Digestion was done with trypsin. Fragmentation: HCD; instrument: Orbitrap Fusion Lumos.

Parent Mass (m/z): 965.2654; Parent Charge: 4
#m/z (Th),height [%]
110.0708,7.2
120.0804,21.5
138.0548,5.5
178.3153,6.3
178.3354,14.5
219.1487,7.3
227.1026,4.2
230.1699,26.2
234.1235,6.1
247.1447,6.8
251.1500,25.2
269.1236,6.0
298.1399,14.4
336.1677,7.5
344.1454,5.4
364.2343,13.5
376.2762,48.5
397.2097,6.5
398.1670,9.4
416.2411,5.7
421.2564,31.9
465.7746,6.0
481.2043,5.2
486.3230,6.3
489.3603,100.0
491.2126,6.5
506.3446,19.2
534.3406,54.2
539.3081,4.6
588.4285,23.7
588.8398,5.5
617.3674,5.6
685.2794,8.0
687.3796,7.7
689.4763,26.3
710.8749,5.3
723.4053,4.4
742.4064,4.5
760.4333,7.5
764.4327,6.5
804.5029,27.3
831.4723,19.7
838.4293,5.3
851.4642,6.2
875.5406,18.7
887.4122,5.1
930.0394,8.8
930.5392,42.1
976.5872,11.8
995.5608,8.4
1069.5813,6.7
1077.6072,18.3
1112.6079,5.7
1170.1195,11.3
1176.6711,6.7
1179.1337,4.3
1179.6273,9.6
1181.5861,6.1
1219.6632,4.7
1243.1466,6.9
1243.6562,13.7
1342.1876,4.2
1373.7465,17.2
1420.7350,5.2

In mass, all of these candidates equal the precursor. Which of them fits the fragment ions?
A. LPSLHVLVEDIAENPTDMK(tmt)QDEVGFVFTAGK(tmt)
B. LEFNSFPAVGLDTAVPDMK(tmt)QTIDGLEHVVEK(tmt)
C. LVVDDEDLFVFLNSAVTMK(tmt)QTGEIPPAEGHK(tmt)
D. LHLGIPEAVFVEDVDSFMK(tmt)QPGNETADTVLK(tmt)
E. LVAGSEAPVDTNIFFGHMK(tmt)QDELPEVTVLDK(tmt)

D; LHLGIPEAVFVEDVDSFMK(tmt)QPGNETADTVLK(tmt). Matched b and y ions per candidate: 1 for A, 1 for B, 4 for C, 31 for D and 2 for E.

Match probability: 0.99
Fragment annotation:
y2 489.3603
b5 534.3406
y1 376.2762
b9 930.5392
b4 421.2564
y5 804.5029
y4 689.4763
tag ion 230.1699
b2 251.1500
y3 588.4285
imm F 120.0804
b8 831.4723
a5 506.3446
y6 875.5406
b10 1077.6072
y11 1373.7465
int PEA 298.1399
b20²⁺ M+1 1243.6562
b3 364.2343
y7 976.5872
y17²⁺ 1170.1195
b19²⁺ M+1 1179.6273
int PGNE 398.1670
y13²⁺ 930.0394
y14²⁺ 995.5608
y11²⁺ 687.3796
b7 760.4333
int VF-CO 219.1487
imm H 110.0708
b20²⁺ 1243.1466
int VF 247.1447
b11 1176.6711
int GIPE 397.2097
int FVED 491.2126
int FMK(tmt)Q 764.4327
int K(tmt)Q 486.3230
b9²⁺ 465.7746
int PGN 269.1236
y16²⁺ 1112.6079
b8²⁺ 416.2411
int MK(tmt)Q 617.3674
b11²⁺ 588.8398
int VED 344.1454
b13²⁺ 710.8749
b13 1420.7350
y9 1219.6632
b10²⁺ 539.3081
y12-H2O²⁺ 742.4064
int SFMK(tmt) 723.4053
b19²⁺ 1179.1337
int PE 227.1026